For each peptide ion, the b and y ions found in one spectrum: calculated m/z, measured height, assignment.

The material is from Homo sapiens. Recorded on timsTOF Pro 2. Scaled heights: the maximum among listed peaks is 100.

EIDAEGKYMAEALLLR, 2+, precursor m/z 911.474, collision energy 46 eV
358.161=100.00 b3+
429.198=94.34 b4+
585.408=94.34 y5+
785.488=90.92 y7+
714.451=87.50 y6+
558.241=78.42 b5+
916.528=77.29 y8+
906.420=76.12 b8+
1308.578=67.04 b12+
1264.708=64.79 y11+
514.371=57.96 y4+
401.287=56.84 y3+
1079.592=30.69 y9+
1037.461=10.23 b9+
1393.751=10.23 y12+

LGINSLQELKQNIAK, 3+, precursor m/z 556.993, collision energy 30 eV
693.391=100.00 y12++
778.444=86.52 y14++
636.370=75.20 y11++
726.414=68.80 b7+
592.854=60.99 y10++
485.272=54.59 b5+
1071.616=53.17 y9+
598.356=48.22 b6+
749.933=48.22 y13++
573.336=46.09 y5+
943.557=45.39 y8+
855.457=41.14 b8+
669.872=40.43 b12++
218.150=37.60 y2+
1271.732=34.03 y11+
536.311=31.91 y9++
701.430=31.20 y6+
814.515=28.37 y7+
398.240=26.95 b4+
1338.738=19.15 b12+

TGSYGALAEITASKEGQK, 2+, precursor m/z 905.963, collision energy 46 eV
409.172=100.00 b4+
1090.574=74.80 y10+
850.394=72.36 b9+
721.352=66.65 b8+
676.362=56.10 y6+
848.447=52.05 y8+
650.314=50.39 b7+
747.400=50.39 y7+
461.235=48.78 y4+
963.478=48.78 b10+
589.330=47.97 y5+
1161.611=40.65 y11+
537.230=39.01 b6+
961.531=31.71 y9+
1402.754=30.88 y14+
1274.695=17.88 y12+
1350.690=17.88 b14+
1064.526=8.13 b11+

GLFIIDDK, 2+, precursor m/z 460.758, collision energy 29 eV
750.403=100.00 y6+
377.167=62.30 y3+
603.335=58.64 y5+
490.251=54.05 y4+
262.140=33.50 y2+
318.181=22.53 b3+
431.265=7.88 b4+
659.376=6.65 b6+
863.487=5.05 y7+

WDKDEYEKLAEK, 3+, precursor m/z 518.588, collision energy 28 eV
684.338=100.00 y11++
626.825=74.22 y10++
674.278=61.57 b5+
588.372=55.81 y5+
562.777=54.74 y9++
460.277=52.64 y4+
505.264=44.73 y8++
440.742=44.21 y7++
639.804=41.06 b10++
545.235=39.99 b4+
837.341=36.84 b6+
1094.479=31.57 b8+
347.193=31.05 y3+
880.477=30.00 y7+
966.384=28.42 b7+
717.414=27.37 y6+
1009.520=25.78 y8+
1124.547=23.68 y9+
1207.563=23.16 b9+

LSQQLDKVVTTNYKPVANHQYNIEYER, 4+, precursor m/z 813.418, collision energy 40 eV
1219.609=100.00 y20++
816.892=98.34 y13++
467.225=86.67 y3+
823.394=80.81 y6+
1069.074=80.81 b19++
1341.170=80.81 y22++
1170.074=78.32 y19++
685.352=75.00 b6+
1070.016=73.34 y17++
880.939=71.68 y14++
1000.544=67.48 b18++
607.343=63.33 b11++
1251.575=63.33 y9+
626.291=60.01 y9++
1114.516=56.69 y8+
912.515=54.15 b8+
596.267=53.32 y4+
457.241=50.00 b4+
1011.583=49.17 b9+
1019.492=48.34 y16++
809.944=45.83 b14++
329.182=44.17 b3+
570.325=30.00 b5+
1213.679=28.34 b11+
745.896=25.83 b13++
1112.631=23.33 b10+
1120.540=23.33 y18++
813.446=20.84 b7+
1618.880=20.84 b14+
709.352=19.17 y5+
1214.635=17.50 b21++
664.364=16.66 b12++
506.295=9.17 b9++
986.458=9.17 y7+

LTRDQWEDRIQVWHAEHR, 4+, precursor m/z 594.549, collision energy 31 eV
649.316=100.00 y5+
325.162=71.34 y5++
600.791=59.86 b9++
1032.506=59.86 b16++
588.307=59.23 y9++
721.363=59.23 b11++
312.178=54.15 y2+
863.937=51.61 b13++
441.220=49.05 y3+
835.396=49.05 y6+
657.333=48.41 b10++
256.632=47.14 y4++
770.897=43.95 b12++
512.258=42.68 y4+
929.448=32.50 b7+
614.326=28.66 b5+
1044.474=28.66 b8+
486.267=27.39 b4+

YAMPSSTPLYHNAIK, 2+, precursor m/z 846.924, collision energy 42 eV
463.201=100.00 b4+
445.277=78.56 y4+
1327.700=76.17 y12+
1143.616=75.00 y10+
858.483=70.21 y7+
738.313=69.04 b7+
955.536=67.87 y8+
582.336=57.13 y5+
1458.741=51.17 y13+
745.399=45.24 y6+
1056.584=41.67 y9+
1230.648=39.28 y11+
1433.652=22.62 b13+

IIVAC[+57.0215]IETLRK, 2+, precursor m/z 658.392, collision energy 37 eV
990.540=100.00 y8+
227.175=81.93 b2+
1089.609=74.17 y9+
1202.693=43.87 y10+
759.472=43.24 y6+
646.388=42.58 y5+
517.346=30.96 y4+
326.244=27.73 b3+
397.281=27.10 b4+
919.503=20.00 y7+

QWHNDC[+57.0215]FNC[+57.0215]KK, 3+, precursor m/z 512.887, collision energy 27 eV
428.694=100.00 y6++
696.350=81.84 y5+
543.229=80.52 y8++
611.758=70.12 y9++
841.305=68.16 b6+
486.207=64.94 y7++
275.208=63.62 y2+
275.144=55.18 y4++
435.238=53.22 y3+
341.141=51.32 b5++
348.679=47.41 y5++
695.774=47.41 b10++
856.380=44.17 y6+
971.407=42.21 y7+
1085.450=39.60 y8+
704.798=32.47 y10++
452.204=30.52 b3+
549.281=28.56 y4+
681.274=27.27 b5+